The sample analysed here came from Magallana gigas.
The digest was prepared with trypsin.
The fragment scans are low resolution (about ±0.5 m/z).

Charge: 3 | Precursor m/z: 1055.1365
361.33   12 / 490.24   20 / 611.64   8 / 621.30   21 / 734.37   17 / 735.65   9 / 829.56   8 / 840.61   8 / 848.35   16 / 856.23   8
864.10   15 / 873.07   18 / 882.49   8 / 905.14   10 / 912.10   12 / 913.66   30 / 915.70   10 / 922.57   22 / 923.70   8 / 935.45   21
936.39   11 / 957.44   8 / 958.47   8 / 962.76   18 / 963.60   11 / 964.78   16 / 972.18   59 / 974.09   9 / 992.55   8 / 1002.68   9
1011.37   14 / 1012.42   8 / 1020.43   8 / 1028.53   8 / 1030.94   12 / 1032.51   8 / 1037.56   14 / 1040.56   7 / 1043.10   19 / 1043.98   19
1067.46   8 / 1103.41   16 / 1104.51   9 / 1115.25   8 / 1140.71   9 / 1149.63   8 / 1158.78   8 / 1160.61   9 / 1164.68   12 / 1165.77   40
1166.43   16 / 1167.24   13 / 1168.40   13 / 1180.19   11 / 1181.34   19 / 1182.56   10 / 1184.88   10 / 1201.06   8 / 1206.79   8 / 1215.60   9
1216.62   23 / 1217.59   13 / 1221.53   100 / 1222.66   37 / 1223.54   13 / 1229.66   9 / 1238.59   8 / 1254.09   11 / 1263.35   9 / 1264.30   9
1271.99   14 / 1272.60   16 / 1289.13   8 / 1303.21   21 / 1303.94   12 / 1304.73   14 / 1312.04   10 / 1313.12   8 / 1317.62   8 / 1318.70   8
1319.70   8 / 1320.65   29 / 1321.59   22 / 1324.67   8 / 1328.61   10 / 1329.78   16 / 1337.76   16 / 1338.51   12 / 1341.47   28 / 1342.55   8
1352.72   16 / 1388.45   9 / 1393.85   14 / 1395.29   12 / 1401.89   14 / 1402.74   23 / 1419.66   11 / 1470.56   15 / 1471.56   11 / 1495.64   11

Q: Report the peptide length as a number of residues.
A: Peptide length = 26 residues.

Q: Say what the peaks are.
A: 361.33 is y2, 490.24 is y3, 621.30 is y4, 734.37 is y5, 848.35 is y6, 935.45 is y7, 1341.47 is y10, 1470.56 is y11, 1030.94 is y16++, 1032.51 is b9, 1216.62 is b11, 1317.62 is b12, 912.10 is b16++, 1115.25 is b19++, 1158.78 is b20++, 1215.60 is b21++, 1271.99 is b22++, 1337.76 is b23++, 1495.64 is b25++, 1040.56 is b18-H2O++, 1149.63 is b20-H2O++, 936.39 is y7 13C, 1217.59 is b11 13C, 1318.70 is b12 13C, 1342.55 is y10 13C, 1471.56 is y11 13C

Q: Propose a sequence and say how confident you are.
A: LKESQNTC(+57.02)AALTTFQEC(+57.02)DMSNLMEWR (confidence 0.99)

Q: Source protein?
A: Dihydrolipoyllysine-residue succinyltransferase component of 2-oxoglutarate dehydrogenase complex, mitochondrial (A0A8W8I7C5), residues 279 to 304 (other genes whose proteins hold it: 5).

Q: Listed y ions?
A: y2, y3, y4, y5, y6, y7, y10, y11 and y16.